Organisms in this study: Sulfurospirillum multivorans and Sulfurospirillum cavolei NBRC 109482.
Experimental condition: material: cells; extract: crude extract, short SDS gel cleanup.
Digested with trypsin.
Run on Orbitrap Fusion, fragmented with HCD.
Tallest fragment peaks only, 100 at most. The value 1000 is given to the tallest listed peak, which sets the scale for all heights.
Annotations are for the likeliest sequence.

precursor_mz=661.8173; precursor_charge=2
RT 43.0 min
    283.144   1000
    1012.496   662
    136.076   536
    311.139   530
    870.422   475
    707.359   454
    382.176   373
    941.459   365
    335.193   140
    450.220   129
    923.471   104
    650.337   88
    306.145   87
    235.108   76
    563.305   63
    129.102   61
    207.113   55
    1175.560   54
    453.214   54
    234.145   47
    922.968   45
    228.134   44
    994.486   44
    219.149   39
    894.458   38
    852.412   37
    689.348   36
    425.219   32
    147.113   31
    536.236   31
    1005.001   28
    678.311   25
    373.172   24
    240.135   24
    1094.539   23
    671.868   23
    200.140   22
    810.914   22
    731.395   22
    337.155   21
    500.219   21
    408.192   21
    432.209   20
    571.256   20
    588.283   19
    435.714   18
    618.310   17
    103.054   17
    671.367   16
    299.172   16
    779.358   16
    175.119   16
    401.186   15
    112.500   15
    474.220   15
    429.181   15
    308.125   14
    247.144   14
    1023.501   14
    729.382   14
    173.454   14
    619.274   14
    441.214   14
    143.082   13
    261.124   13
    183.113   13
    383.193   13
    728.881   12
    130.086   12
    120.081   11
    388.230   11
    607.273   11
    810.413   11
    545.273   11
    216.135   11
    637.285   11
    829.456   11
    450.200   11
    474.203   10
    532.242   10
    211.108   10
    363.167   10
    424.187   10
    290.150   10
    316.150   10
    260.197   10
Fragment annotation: y1 +K = 147.113; y2 +S = 234.145; y3 +T = 335.193; y4 +D = 450.220; y5 +L = 563.305; y6 +S = 650.337; y7 +G = 707.359; y8 +Y = 870.422; y8^2 = 435.714; y9 +A = 941.459; y10 +A = 1012.496; y11 +Y = 1175.560; y11^2 = 588.283; b2 +FY = 311.139; b3 +A = 382.176; b4 +A = 453.214; y1-H2O = 129.102; y1-NH3 = 130.086; y2-H2O = 216.135; y4-H2O = 432.209; y7-H2O = 689.348; y8-H2O = 852.412; y10-H2O = 994.486; a2 = 283.144; a4 = 425.219; AA internal = 143.082; YA-CO internal = 207.113; YA internal = 235.108; YAA internal = 306.145; YGS internal = 308.125; SLD internal = 316.150; AAYG internal = 363.167; GSLD internal = 373.172; F immonium = 120.081; Y immonium = 136.076
Putative peptide: FYAAYGSLDTSK (prob. 0.99)
Formula: C61H87N13O20 | Precursor error: +0.8 ppm | Intensity explained: 85% | Bonds covered: 11 of 11 | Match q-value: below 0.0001 | Source protein: Hydrogenase-4 component E, membrane-subunit (hyfE, A0AA86E3B2) | Protein positions: 200-211 | Measured neutral mass: 1321.620 Da